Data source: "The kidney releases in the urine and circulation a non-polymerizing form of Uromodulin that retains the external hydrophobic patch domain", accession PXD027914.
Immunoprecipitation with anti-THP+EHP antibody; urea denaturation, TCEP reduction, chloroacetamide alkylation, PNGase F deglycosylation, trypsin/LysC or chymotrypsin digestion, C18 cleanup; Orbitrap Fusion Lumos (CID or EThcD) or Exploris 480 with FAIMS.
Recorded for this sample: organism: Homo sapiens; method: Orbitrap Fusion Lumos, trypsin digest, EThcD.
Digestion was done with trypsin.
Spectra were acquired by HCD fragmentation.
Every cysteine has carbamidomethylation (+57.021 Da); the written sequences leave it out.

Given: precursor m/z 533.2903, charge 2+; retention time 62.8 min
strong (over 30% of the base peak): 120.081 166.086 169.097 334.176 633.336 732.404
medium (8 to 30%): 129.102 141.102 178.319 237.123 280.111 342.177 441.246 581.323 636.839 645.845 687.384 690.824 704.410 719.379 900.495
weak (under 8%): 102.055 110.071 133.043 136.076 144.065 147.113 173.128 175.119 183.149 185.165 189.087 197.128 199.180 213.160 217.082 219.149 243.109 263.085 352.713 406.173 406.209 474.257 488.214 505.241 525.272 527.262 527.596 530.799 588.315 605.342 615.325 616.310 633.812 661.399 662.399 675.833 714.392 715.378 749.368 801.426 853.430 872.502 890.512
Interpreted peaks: 166.086 y1+ +F | 237.123 y2+ +A | 334.176 y3+ +P | 406.209 b3+ +KYN | 633.336 b6+ +GAV | 732.404 b7+ +V | 900.495 b9+ +PA | 615.325 b6-H2O+ | 616.310 b6-NH3+ | 714.392 b7-H2O+ | 715.378 b7-NH3+ | 605.342 a6+ | 704.410 a7+ | 872.502 a9+ | 141.102 internal PA-CO | 169.097 internal PA | 197.128 internal VP | 243.109 internal NGA | 342.177 internal NGAV | 406.173 internal YNGA | 120.081 imm. F | 136.076 imm. Y
First choice: KYNGAVVPAF
Assignment confidence: 0.99
Elemental formula: C51H76N12O13; Monoisotopic mass: 1064.5655 Da; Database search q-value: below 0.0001; Measured neutral mass: 1064.566 Da